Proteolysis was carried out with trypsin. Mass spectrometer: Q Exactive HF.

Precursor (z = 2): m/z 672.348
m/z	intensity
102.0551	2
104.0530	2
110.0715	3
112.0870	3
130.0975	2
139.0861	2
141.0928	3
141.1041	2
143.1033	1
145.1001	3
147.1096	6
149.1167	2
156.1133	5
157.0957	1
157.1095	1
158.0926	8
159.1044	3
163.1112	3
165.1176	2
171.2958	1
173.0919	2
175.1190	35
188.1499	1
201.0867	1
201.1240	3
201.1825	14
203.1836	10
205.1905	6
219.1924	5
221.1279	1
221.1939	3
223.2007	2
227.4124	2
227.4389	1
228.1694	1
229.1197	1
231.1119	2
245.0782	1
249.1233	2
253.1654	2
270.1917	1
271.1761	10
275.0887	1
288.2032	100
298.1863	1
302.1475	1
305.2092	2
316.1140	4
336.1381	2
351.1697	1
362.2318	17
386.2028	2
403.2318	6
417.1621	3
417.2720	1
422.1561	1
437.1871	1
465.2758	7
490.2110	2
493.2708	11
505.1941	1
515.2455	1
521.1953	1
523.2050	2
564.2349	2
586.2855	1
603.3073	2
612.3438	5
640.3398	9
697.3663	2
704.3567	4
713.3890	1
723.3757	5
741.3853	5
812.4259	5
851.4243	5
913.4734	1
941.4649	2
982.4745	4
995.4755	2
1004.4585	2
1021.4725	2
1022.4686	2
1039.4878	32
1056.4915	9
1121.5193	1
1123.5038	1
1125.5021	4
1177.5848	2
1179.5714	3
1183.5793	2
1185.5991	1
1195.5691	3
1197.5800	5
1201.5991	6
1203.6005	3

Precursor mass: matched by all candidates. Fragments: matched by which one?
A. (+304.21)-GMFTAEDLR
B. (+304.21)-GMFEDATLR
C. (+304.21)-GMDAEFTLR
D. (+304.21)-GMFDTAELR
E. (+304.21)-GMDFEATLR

The peptide is (+304.21)-GMFTAEDLR (A). Matching b and y ions: 14 for A, 9 for B, 7 for C, 9 for D and 7 for E.

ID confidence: high, 99%
Marked peaks:
imm E: 102.06
imm M: 104.05
imm R-NH3: 112.09
y1-H2O+: 157.11
y1-NH3+: 158.09
int TA: 173.09
y1+: 175.12
int AE: 201.09
int DL-CO: 201.12
int FT-CO: 221.13
int DL: 229.12
int FT-H2O: 231.11
int ED: 245.08
int FT: 249.12
y2-H2O+: 270.19
y2-NH3+: 271.18
y2+: 288.20
cleaved tag: 305.21
int AED: 316.11
b1+: 362.23
y3-NH3+: 386.20
y3+: 403.23
int TAED: 417.16
a2+: 465.28
b2+: 493.27
y4-NH3+: 515.25
y5-NH3+: 586.29
y5+: 603.31
a3+: 612.34
b3+: 640.34
y6+: 704.36
a4+: 713.39
b4-H2O+: 723.38
b4+: 741.39
b5+: 812.43
y7+: 851.42
a6+: 913.47
b6+: 941.46
y8+: 982.47
b7+: 1056.49